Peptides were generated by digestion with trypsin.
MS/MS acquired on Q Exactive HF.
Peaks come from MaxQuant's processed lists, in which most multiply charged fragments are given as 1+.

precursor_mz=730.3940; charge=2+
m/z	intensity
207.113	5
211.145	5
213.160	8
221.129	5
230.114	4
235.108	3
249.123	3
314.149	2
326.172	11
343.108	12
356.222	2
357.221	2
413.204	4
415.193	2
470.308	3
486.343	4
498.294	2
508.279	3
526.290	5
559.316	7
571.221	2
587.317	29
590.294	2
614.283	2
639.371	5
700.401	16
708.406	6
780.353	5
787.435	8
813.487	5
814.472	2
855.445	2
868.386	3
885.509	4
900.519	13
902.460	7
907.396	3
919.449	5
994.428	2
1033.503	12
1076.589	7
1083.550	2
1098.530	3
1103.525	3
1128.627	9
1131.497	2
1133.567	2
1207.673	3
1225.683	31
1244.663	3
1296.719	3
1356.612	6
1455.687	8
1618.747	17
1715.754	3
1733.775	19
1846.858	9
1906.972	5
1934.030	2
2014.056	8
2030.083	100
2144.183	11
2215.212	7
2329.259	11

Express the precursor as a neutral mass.
1458.773 Da, obtained as 2 × (m/z − 1.00728).

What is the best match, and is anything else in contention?
YAPLDSLLPESVR
Confidence in the match: 0.99

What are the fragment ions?
587.317: y5
700.401: y6
813.487: y7
900.519: y8
508.279: y9^2
1128.627: y10
1225.683: y11
1296.719: y12
235.108: b2
1207.673: y11-H2O
314.149: b3-H2O
207.113: a2
326.172: int. PLD
413.204: int. PLDS
526.290: int. PLDSL
639.371: int. PLDSLL

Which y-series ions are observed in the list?
y5, y6, y7, y8, y9, y10, y11 and y12.

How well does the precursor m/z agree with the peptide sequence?
The calculated value is m/z 730.3932, and the resulting error is +1.1 ppm.

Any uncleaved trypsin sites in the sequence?
No, none.